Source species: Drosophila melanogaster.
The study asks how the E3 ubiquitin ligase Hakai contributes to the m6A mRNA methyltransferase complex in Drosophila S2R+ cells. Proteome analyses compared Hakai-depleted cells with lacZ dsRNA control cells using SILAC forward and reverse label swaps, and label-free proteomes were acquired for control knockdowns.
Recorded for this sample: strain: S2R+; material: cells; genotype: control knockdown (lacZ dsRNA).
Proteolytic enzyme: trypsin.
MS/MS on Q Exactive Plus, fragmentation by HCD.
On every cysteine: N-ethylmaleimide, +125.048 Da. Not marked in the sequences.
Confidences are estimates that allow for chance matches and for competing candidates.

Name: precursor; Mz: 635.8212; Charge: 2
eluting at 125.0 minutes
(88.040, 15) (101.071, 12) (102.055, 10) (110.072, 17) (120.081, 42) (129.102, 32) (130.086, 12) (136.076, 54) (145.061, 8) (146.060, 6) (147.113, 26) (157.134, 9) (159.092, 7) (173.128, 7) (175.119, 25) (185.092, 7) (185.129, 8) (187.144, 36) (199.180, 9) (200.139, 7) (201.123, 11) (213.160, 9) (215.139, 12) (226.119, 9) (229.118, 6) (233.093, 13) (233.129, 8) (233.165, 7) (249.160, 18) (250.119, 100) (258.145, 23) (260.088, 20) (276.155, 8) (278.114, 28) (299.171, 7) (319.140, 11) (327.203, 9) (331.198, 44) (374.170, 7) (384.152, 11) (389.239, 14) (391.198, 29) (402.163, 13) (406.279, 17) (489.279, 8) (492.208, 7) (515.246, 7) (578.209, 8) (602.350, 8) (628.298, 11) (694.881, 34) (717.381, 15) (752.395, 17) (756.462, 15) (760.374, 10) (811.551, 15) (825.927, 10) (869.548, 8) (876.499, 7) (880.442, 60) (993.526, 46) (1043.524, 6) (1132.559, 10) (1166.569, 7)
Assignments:
- y_1 +K, 147.113
- y_2 +E, 276.155
- y_3 +L, 389.239
- y_5 +NV, 602.350
- y_6 +D, 717.381
- y_7 +Y, 880.442
- y_8 +L, 993.526
- b_2 +NY, 278.114
- b_3 +L, 391.198
- y_1-H2O, 129.102
- y_1-NH3, 130.086
- y_2-H2O, 258.145
- b_3-NH3, 374.170
- a_2, 250.119
- internal NVL, 327.203
- internal YDNV, 492.208
- immonium D, 88.040
- immonium E, 102.055
- immonium Y, 136.076
Sequence: NYLYDNVLEK
Conf.: almost certain
Modified residues: none | Molecular formula: C58H87N13O19 | Precursor mass error: +2.9 ppm | Matched intensity: 46% | Bonds covered: 7 of 9 | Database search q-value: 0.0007 | Observed mass: 1269.628 Da